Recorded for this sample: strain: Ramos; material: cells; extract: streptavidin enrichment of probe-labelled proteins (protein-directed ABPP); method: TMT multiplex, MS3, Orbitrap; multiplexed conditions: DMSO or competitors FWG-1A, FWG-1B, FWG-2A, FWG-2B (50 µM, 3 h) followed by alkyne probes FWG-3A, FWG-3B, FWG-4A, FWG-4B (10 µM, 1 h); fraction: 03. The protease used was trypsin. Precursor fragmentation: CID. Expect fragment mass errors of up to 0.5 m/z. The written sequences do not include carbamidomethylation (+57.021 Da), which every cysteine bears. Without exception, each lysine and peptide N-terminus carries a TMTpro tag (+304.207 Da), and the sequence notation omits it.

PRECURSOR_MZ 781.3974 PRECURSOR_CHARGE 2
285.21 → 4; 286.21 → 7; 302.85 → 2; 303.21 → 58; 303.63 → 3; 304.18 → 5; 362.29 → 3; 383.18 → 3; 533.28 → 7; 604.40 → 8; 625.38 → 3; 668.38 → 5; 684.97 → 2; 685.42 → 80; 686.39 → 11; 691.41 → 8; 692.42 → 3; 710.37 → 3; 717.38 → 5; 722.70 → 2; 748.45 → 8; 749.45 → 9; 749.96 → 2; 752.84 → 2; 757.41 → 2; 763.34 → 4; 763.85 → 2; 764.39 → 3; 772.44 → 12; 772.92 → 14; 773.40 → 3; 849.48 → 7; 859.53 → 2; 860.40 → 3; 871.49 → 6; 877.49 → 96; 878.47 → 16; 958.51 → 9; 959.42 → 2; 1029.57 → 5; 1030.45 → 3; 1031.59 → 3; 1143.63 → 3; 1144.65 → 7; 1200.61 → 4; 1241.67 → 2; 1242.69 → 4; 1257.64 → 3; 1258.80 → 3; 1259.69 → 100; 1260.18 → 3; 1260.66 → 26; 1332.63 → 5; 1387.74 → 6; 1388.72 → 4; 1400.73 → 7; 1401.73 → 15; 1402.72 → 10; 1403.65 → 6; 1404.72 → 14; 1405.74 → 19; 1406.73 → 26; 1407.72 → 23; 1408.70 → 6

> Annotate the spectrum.
303.21 y2
685.42 y6
871.49 y8
958.51 y9
1029.57 y10
1143.63 y11
1200.61 y12
362.29 b1
533.28 b3
604.40 b4
691.41 b5
748.45 b6
877.49 b7
1031.59 b9
1144.65 b10
1259.69 b11
1387.74 b12
285.21 y2-H2O
286.21 y2-NH3
668.38 y6-NH3
859.53 b7-H2O
860.40 b7-NH3
1241.67 b11-H2O
1242.69 b11-NH3
849.48 a7
772.44 parent-H2O²⁺
686.39 y6 M+1
692.42 b5 M+1
878.47 b7 M+1
959.42 y9 M+1
1030.45 y10 M+1
1388.72 b12 M+1

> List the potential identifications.
GGNASGEPGLDQR, 0.99

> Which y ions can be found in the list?
y2, y6, y8, y9, y10, y11 and y12.

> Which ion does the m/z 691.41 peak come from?
The peak at m/z 691.41 is assigned to b5, which represents the first 5 residues (GGNAS), charge 1+.